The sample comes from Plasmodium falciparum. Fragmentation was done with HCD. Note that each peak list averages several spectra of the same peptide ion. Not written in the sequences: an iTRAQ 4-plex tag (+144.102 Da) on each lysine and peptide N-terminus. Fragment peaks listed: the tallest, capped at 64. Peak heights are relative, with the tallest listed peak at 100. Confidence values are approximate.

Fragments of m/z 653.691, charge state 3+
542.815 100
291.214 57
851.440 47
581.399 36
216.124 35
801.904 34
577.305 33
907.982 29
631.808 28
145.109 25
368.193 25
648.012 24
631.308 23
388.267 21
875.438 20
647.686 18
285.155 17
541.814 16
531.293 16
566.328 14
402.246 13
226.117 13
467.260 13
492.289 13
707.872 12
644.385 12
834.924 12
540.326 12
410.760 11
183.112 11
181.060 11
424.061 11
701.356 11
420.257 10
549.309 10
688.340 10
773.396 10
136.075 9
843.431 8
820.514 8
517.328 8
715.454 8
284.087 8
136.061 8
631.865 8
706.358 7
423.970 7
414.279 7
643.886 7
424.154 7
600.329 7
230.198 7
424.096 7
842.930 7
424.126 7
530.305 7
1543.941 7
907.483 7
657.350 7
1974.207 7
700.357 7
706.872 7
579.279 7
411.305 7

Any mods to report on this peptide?
Modifications to report: none.

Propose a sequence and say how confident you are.
IVGMTNDTYKQEK (prob. 99%)

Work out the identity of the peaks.
136.075 is immonium Y | 145.109 is cleaved tag | 230.198 is a1 | 291.214 is y1 | 402.246 is y2-H2O | 410.760 is y4²⁺ | 414.279 is b3 | 420.257 is y2 | 492.289 is y5²⁺ | 530.305 is y3-H2O | 531.293 is y3-NH3 | 542.815 is y6²⁺ | 600.329 is y7²⁺ | 647.686 is p-H2O³⁺ | 648.012 is p-NH3³⁺ | 657.350 is y8²⁺ | 707.872 is y9²⁺ | 773.396 is y10²⁺ | 801.904 is y11²⁺ | 820.514 is y4 | 834.924 is b12²⁺ | 842.930 is y12-NH3²⁺ | 843.431 is y12-NH3²⁺ isotope | 851.440 is y12²⁺ | 875.438 is b7

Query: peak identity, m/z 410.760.
Ion: y4²⁺. m/z: 410.760. Corresponds to the last 4 residues (KQEK), charge 2+.

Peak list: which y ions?
y1, y2, y4, y5, y6, y7, y8, y9, y10, y11 and y12.

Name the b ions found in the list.
b3, b7 and b12.